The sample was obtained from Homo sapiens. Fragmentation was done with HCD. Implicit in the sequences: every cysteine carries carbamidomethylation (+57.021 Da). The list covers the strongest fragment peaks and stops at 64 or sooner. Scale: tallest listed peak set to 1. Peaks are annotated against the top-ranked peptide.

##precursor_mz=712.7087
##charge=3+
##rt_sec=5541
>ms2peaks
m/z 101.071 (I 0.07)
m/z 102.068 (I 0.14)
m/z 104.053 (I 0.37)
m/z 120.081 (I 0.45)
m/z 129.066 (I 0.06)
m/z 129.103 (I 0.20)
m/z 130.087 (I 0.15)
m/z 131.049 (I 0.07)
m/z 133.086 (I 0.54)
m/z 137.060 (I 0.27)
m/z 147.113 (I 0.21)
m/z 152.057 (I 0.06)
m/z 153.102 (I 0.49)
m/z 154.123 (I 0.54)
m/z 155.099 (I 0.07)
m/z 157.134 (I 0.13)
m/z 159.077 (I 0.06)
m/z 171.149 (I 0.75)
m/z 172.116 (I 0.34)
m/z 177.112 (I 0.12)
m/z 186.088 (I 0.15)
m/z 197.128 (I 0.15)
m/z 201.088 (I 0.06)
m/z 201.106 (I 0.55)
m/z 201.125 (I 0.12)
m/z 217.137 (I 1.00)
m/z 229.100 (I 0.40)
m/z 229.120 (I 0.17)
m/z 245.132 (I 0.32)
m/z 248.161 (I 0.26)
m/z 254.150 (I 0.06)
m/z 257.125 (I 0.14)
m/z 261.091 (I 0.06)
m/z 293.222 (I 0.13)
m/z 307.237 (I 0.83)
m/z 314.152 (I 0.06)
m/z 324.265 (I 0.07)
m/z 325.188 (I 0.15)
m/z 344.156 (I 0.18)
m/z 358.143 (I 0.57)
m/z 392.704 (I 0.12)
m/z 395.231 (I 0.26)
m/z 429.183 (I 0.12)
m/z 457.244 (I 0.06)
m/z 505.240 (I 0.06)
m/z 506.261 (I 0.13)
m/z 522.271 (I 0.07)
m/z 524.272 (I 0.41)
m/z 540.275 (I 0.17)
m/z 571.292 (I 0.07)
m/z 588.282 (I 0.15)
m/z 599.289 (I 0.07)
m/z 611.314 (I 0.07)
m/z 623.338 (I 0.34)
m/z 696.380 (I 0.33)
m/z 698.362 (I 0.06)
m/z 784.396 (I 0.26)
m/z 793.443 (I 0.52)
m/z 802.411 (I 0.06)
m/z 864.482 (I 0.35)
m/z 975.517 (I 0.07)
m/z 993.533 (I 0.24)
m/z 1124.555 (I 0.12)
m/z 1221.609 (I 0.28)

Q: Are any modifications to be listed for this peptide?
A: No, none to report.

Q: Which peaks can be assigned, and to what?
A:
* 147.113 = y(1)
* 248.161 = y(2)
* 395.231 = y(3)
* 524.272 = y(4)
* 623.338 = y(5)
* 793.443 = y(7)
* 864.482 = y(8)
* 993.533 = y(9)
* 1124.555 = y(10)
* 1221.609 = y(11)
* 611.314 = y(11)++
* 245.132 = b(2)
* 588.282 = b(6)
* 802.411 = b(8)
* 129.103 = y(1)-H2O
* 130.087 = y(1)-NH3
* 506.261 = y(4)-H2O
* 975.517 = y(9)-H2O
* 314.152 = b(3)-H2O
* 784.396 = b(8)-H2O
* 217.137 = a(2)
* 129.066 = internal AG
* 159.077 = internal SA
* 186.088 = internal GQ
* 201.088 = internal EA
* 201.106 = internal PM-CO
* 201.125 = internal IS
* 229.100 = internal PM
* 229.120 = internal VE
* 257.125 = internal AGQ
* 261.091 = internal ME
* 344.156 = internal SAGQ
* 358.143 = internal PME
* 429.183 = internal PMEA
* 599.289 = internal PMEAGL
* 101.071 = imm Q
* 104.053 = imm M
* 120.081 = imm F

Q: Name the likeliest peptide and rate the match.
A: MISAGQLTLPMEAGLVEFTK
Reliability: 99%

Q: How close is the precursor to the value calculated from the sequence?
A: The calculated m/z equals 712.7075; accordingly, the error equals +1.7 ppm.